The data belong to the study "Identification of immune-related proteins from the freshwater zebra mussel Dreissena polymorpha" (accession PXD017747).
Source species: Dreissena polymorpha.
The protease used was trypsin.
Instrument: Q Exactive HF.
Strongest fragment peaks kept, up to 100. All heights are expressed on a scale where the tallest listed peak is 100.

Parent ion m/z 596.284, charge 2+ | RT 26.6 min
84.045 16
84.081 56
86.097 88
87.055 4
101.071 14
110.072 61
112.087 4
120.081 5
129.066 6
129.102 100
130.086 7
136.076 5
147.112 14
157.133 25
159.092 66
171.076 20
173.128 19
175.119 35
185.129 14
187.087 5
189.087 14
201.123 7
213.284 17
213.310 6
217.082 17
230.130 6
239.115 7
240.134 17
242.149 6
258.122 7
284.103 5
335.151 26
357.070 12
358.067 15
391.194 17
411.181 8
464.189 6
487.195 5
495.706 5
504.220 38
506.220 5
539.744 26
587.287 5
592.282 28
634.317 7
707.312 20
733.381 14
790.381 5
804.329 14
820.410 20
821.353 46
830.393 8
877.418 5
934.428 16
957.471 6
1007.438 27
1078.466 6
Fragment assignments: y1 175.119 | y2 335.151 | y3 464.189 | y4 592.282 | y5 707.312 | y6 821.353 | y6^2 411.181 | y7 1007.438 | y7^2 504.220 | y8 1078.466 | y8^2 539.744 | b2 185.129 | y6-17 804.329 | y7-17^2 495.706 | a2 157.133 | precursor-18^2 587.287 | internal-AW-28 230.130 | internal-AW 258.122 | internal-AWND 487.195 | immonium E-18 84.045 | immonium K-17 84.081 | immonium L/I 86.097 | immonium N 87.055 | immonium R-17 112.087 | immonium W 159.092
Proposed sequence: IAWNDKEC(cam)R (0.99)
Elemental formula: C50H78N16O16S | Cleavages seen: 8 of 8 | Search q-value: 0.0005 | Source protein: Propionyl-CoA carboxylase alpha chain, mitochondrial (DPMN_138067, A0A9D4JEA1) | Residues: 202-210 | Observed mass: 1190.553 Da | Order taken from the database: none